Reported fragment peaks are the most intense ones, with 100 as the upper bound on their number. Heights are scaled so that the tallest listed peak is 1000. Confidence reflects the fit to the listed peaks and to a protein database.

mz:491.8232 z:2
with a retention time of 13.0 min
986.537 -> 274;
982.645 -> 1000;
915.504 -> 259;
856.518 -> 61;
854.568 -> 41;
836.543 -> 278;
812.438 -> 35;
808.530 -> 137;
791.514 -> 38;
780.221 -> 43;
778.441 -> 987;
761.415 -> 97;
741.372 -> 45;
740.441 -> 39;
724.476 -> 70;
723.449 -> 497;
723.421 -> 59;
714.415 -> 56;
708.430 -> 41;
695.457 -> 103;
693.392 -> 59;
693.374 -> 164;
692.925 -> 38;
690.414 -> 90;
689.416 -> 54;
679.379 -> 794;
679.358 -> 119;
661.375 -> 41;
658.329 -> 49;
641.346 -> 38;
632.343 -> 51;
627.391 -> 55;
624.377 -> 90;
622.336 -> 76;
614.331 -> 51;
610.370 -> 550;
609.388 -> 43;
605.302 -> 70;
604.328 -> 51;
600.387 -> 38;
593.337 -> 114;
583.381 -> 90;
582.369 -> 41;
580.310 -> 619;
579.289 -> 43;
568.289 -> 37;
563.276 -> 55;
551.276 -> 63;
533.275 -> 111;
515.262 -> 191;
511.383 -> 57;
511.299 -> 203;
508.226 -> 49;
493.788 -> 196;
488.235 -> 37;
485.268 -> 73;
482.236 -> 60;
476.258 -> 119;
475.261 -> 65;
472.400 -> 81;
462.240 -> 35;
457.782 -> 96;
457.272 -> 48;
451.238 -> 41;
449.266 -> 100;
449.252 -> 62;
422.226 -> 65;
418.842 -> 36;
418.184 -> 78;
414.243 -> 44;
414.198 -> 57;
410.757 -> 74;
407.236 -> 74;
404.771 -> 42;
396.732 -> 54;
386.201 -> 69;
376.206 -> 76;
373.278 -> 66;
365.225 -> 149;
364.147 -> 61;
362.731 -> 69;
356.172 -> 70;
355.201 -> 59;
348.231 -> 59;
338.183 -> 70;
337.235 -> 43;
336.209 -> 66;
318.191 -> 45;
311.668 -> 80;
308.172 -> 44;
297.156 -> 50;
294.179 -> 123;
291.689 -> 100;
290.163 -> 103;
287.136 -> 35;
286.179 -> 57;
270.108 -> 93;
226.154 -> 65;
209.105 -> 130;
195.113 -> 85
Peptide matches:
- KRPEVILK - 80%
- anything else - 20%
Measured neutral mass: 981.632 Da
Identified fragments:
  365.23 b3-NH3
  373.28 y3
  511.30 b4
  582.37 a5
  583.38 y5-H2O
  593.34 b5-NH3
  610.37 b5
  695.46 a6
  723.45 b6
  836.54 b7
  982.65 p

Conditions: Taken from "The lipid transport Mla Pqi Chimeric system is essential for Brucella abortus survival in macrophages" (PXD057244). The sample was prepared from Brucella abortus. The sample: material: cell lysate; extract: Strep-tag affinity pull-down of MpcA (MagStrep XT beads). enzyme=trypsin. The data come from timsTOF Pro.